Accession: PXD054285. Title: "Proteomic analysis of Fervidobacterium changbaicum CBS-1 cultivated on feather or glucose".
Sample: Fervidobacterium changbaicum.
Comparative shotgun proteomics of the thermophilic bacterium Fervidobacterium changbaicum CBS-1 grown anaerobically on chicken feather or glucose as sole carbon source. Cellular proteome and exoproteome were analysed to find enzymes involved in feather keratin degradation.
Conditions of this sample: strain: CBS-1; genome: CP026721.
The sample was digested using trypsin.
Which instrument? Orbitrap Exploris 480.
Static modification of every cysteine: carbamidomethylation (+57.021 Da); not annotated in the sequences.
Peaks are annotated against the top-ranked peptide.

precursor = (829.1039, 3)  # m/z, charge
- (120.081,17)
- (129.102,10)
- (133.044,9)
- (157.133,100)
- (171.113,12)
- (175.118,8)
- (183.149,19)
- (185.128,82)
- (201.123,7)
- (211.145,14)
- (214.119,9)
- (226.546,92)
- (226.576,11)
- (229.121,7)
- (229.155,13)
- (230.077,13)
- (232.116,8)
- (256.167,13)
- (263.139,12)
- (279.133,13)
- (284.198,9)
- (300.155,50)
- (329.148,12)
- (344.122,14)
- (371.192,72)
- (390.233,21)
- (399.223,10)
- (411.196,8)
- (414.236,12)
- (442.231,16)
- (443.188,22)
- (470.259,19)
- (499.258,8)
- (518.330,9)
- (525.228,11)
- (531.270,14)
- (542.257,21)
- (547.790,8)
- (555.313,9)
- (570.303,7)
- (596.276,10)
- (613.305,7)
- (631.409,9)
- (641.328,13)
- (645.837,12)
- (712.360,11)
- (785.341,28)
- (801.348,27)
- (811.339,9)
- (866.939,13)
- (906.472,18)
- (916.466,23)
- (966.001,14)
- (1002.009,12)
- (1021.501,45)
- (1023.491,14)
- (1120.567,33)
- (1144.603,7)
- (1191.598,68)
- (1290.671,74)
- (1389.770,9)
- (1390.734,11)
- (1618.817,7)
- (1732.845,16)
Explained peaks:
m/z 390.233: y4
m/z 518.330: y5
m/z 631.409: y6
m/z 906.472: y8
m/z 1021.501: y9
m/z 1120.567: y10
m/z 1191.598: y11
m/z 1290.671: y12
m/z 645.837: y12^2
m/z 1618.817: y15
m/z 1732.845: y16
m/z 866.939: y16^2
m/z 916.466: y17^2
m/z 966.001: y18^2
m/z 185.128: b2
m/z 256.167: b3
m/z 371.192: b4
m/z 555.313: b6
m/z 129.102: y1-H2O
m/z 229.155: y2-NH3
m/z 157.133: a2
m/z 171.113: internal AV
m/z 214.119: internal VN
m/z 230.077: internal ND
m/z 284.198: internal LAV
m/z 300.155: internal IAD
m/z 329.148: internal VND
m/z 344.122: internal NDN
m/z 399.223: internal DLAV
m/z 414.236: internal DLKG
m/z 443.188: internal VNDN
m/z 133.044: C(cam) immonium
Putative peptide: AIADLAVVNDNVVAVDCDLKGSVK [0.99]
Monoisotopic mass: 2484.2894 Da | Intensity explained: 64% | From protein: Transketolase (CBS1_07350, A0AAE5XBJ7) | Position in protein: 320-343 | Species: Fervidobacterium changbaicum | Neutral mass: 2484.290 Da